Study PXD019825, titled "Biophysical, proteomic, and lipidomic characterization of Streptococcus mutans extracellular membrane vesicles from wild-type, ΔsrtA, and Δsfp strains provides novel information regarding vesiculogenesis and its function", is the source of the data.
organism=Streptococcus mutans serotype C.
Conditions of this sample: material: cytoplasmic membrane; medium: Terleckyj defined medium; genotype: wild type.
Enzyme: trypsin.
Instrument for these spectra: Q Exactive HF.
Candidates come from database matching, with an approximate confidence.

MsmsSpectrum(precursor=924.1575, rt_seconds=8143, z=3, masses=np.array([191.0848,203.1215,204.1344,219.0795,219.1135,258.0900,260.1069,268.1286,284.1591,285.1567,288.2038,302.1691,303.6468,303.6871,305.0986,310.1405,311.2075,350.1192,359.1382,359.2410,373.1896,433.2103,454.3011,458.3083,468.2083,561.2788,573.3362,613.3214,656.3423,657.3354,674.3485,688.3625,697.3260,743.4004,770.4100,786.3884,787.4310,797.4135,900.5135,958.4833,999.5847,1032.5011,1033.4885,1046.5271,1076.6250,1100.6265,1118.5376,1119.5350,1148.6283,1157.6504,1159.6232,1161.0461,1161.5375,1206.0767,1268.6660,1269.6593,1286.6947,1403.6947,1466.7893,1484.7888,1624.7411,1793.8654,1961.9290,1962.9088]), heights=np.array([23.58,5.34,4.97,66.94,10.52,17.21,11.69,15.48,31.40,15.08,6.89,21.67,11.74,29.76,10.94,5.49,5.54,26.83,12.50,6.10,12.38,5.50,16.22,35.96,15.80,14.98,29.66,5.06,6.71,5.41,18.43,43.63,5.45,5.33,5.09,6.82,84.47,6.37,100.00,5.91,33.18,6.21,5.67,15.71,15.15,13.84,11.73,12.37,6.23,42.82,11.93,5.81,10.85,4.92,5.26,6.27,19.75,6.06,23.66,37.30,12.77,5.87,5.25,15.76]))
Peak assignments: 288.2038: y2 | 359.2410: y3 | 458.3083: y4 | 573.3362: y5 | 688.3625: y6 | 900.5135: y8 | 999.5847: y9 | 1100.6265: y10 | 1157.6504: y11 | 302.1691: b3 | 433.2103: b4 | 561.2788: b5 | 674.3485: b6 | 787.4310: b7 | 1286.6947: b12 | 1484.7888: b14 | 284.1591: b3-H2O | 656.3423: b6-H2O | 657.3354: b6-NH3 | 770.4100: b7-NH3 | 1268.6660: b12-H2O | 1269.6593: b12-NH3 | 1466.7893: b14-H2O | 260.1069: internal-MQ | 285.1567: internal-LNG | 373.1896: internal-IMQ
Proposed peptide: STIMQLLNGLNTPTEGTVLVDDVAIR, 0.99
Mods: none | Monoisotopic mass: 2769.4582 Da | Intensity explained: 58% | Bond coverage: 16 of 25 | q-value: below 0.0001 | Taxon: Streptococcus mutans | Residues the ladder does not order: S1-I3, N8-T12, P13-T14, L19-V20, I25-R26